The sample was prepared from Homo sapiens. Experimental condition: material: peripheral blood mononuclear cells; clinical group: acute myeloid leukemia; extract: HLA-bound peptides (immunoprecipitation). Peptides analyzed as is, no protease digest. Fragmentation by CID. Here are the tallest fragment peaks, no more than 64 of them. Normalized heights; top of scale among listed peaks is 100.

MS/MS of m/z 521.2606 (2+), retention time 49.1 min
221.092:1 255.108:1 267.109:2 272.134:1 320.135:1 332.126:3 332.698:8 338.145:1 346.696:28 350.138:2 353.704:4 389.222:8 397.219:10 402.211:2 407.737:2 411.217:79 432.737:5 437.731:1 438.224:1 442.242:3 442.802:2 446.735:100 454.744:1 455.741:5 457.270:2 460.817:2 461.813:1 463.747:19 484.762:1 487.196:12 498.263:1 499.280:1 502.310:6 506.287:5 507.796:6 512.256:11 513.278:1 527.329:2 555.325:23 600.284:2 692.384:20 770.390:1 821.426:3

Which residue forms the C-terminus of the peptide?
It is methionine (M).

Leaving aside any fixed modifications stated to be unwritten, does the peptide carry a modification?
The answer is no.

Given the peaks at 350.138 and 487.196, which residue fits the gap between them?
A difference of 137.058 is observed; it matches histidine (H), residue mass 137.059.

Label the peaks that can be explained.
446.735 [b8²⁺], 411.217 [b7²⁺], 346.696 [b6²⁺], 555.325 [b5], 692.384 [b6], 463.747 [y8²⁺], 487.196 [y4], 512.256 [precursor-H2O²⁺], 821.426 [b7], 442.242 [b4], 332.126 [y3-H2O], 267.109 [HE internal], 600.284 [y5], 350.138 [y3], 527.329 [a5], 402.211 [b7-H2O²⁺], 438.224 [b8-NH3²⁺], 437.731 [b8-H2O²⁺], 338.145 [HEA internal], 221.092 [y2], 272.134 [b2], 255.108 [b2-NH3], 320.135 [HEA-H2O internal], 454.744 [y8-H2O²⁺], 770.390 [y7]

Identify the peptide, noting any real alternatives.
DRVAIHEAM
Conf.: high

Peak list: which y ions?
y2, y3, y4, y5, y7 and y8.

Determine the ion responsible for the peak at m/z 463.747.
m/z 463.747 is due to y8²⁺, that is, the last 8 residues (RVAIHEAM), charge 2+.

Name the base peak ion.
The ion at m/z 446.735 is b8²⁺, corresponding to the first 8 residues (DRVAIHEA), charge 2+.

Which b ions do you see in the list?
b2, b4, b5, b6, b7 and b8.